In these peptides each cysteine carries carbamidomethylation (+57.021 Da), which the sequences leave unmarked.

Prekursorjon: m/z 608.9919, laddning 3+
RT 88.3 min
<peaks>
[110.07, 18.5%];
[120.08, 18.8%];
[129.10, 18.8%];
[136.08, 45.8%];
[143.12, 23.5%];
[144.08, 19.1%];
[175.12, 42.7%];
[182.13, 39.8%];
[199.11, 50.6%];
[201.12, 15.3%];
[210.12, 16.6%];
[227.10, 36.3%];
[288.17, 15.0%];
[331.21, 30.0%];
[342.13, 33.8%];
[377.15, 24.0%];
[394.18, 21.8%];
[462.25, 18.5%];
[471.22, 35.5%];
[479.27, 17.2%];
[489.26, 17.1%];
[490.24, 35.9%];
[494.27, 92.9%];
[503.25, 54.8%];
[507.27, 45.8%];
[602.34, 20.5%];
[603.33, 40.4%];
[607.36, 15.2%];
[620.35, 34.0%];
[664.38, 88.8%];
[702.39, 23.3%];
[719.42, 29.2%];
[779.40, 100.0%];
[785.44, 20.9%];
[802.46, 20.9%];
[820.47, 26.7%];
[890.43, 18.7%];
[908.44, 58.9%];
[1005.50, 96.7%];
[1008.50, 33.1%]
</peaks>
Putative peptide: QGAHIIVTPEDGIYGVR
How sure: near certain, 99%
Mods: none
Elemental formula: C81H129N23O25
Theoretical neutral mass: 1823.9530 Da
Precursor error: +0.5 ppm
Share of listed intensity explained: 79%
Cleavages seen: 12 of 16
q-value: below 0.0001
Protein: Pantetheinase (Vnn1, Q9Z0K8)
Location: 72-88
Protein's organism: Mus musculus
Observed mass: 1823.954 Da
Peak annotations:
110.07	imm(H)
136.08	imm(Y)
175.12	y1
199.11	int. TP
201.12	int. VT
227.10	int. PE
331.21	y3
342.13	int. PED
377.15	b4-NH3
394.18	b4
479.27	a5
489.26	b5-H2O
490.24	b5-NH3
494.27	y4
503.25	y9 2+
507.27	b5
602.34	b6-H2O
607.36	y5
620.35	b6
664.38	y6
702.39	b7-NH3
719.42	b7
779.40	y7
802.46	b8-H2O
820.47	b8
890.43	y8-H2O
908.44	y8
1005.50	y9

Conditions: The sample was taken from Mus musculus. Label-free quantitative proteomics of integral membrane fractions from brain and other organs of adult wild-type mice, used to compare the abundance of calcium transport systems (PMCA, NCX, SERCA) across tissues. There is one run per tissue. Conditions of this sample: genotype: wild type; material: kidney; extract: integral membrane fraction (carbonate-extracted); time: adult. Peptides were produced with trypsin as the protease.